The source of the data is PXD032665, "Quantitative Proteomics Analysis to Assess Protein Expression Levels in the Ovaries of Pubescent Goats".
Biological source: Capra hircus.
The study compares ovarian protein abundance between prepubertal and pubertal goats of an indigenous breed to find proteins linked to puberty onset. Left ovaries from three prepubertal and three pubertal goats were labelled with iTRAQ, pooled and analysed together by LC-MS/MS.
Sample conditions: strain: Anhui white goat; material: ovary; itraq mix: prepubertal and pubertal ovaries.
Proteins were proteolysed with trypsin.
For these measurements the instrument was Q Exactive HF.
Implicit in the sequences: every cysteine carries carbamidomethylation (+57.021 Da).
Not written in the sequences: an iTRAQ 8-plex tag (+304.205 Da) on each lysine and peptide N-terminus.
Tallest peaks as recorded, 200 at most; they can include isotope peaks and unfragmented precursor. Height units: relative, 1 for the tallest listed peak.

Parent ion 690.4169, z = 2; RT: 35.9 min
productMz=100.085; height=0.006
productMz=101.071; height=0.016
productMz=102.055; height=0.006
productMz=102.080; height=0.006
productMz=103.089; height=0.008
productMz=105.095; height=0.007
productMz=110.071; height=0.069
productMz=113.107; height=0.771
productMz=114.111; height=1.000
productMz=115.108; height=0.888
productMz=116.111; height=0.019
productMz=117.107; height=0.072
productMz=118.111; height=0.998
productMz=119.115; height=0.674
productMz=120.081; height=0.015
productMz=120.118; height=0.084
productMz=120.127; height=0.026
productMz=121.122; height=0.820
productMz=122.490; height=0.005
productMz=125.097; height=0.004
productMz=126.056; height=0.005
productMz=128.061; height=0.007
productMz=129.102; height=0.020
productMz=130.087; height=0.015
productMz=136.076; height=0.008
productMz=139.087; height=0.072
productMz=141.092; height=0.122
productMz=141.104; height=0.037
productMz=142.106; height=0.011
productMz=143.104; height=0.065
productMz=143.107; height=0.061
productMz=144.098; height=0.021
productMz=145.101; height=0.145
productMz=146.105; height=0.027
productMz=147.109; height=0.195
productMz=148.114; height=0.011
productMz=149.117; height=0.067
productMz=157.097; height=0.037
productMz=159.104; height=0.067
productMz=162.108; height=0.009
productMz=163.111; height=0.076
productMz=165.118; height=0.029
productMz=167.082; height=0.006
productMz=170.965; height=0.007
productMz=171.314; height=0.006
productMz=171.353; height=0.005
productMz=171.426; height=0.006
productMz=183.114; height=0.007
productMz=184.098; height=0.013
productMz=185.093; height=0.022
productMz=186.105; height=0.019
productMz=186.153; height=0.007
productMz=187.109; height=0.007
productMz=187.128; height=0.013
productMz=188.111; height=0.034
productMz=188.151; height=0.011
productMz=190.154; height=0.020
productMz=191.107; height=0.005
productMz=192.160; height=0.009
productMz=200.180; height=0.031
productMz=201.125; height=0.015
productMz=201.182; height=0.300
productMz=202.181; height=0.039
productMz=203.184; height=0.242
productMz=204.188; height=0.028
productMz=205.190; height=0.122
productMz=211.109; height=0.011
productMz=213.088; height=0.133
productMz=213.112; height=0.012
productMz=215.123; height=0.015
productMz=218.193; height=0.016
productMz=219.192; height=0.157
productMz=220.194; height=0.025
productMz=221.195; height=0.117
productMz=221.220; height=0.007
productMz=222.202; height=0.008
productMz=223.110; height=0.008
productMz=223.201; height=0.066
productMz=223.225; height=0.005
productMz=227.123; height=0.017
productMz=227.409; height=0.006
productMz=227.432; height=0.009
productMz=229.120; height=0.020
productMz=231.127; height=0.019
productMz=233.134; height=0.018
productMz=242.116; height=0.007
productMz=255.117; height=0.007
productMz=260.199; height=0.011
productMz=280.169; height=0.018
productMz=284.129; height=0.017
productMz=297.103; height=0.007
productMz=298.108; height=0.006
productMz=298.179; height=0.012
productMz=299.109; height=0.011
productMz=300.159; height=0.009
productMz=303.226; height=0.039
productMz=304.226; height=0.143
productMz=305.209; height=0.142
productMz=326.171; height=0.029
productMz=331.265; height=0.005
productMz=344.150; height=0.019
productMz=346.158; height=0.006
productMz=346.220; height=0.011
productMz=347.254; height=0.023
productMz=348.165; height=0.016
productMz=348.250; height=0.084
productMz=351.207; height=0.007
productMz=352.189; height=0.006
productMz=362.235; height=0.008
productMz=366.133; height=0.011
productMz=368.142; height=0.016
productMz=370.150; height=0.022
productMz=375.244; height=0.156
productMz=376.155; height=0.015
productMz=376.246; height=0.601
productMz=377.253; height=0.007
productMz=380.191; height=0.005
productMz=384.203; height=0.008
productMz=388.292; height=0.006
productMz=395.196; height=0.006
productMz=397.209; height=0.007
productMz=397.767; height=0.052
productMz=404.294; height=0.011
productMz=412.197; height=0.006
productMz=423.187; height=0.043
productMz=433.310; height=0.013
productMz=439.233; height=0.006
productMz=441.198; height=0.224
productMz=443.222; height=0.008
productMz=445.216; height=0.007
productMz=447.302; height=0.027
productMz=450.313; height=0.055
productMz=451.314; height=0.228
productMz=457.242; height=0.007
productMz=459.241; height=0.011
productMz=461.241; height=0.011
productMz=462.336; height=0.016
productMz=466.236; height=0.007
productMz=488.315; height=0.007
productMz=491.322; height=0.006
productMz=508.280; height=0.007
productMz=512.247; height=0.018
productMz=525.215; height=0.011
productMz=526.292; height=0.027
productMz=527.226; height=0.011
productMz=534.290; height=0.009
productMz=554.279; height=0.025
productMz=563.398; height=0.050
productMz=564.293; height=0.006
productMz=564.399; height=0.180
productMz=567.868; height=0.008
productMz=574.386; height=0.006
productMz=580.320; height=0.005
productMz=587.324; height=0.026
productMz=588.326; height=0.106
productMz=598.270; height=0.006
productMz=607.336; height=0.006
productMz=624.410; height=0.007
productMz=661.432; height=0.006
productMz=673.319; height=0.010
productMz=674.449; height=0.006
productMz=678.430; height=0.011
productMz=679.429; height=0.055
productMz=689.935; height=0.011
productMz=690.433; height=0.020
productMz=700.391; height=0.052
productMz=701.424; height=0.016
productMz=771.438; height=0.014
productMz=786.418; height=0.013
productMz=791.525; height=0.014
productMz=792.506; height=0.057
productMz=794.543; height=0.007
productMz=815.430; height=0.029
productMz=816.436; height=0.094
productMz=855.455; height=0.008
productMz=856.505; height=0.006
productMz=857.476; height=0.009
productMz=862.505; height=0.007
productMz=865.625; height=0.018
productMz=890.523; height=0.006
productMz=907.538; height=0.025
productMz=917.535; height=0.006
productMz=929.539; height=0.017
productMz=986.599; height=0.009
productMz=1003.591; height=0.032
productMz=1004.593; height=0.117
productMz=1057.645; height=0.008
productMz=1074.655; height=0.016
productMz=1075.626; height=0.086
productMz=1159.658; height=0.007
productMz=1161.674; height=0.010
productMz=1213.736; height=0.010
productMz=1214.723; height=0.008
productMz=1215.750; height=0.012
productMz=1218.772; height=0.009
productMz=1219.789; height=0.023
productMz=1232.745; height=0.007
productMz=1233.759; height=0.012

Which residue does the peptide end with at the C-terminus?
Lysine, K.

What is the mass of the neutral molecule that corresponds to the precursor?
The value is 1378.819 Da, the product of (m/z − 1.00728) and 2.

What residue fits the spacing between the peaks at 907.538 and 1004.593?
With a residue mass of 97.053, proline (P) matches the gap of 97.055.

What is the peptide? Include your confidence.
1) APDIDIK | secure, 98%

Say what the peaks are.
113.107 tag reporter | 114.111 tag reporter | 115.108 tag reporter | 116.111 tag reporter | 117.107 tag reporter | 118.111 tag reporter | 119.115 tag reporter | 120.118 tag reporter | 121.122 tag reporter | 305.209 whole tag | 326.171 int(PDI) | 348.250 a1 | 376.246 b1 | 377.253 b1 isotope | 441.198 int(PDID) | 451.314 y1 | 554.279 int(PDIDI) | 564.399 y2 | 588.326 b3 | 679.429 y3 | 701.424 b4 | 792.506 y4 | 816.436 b5 | 890.523 y5-NH3 | 907.538 y5 | 929.539 b6 | 1004.593 y6

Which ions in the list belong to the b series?
b1, b3, b4, b5 and b6.

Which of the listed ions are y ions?
y1, y2, y3, y4, y5 and y6.

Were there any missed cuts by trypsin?
No missed cleavages.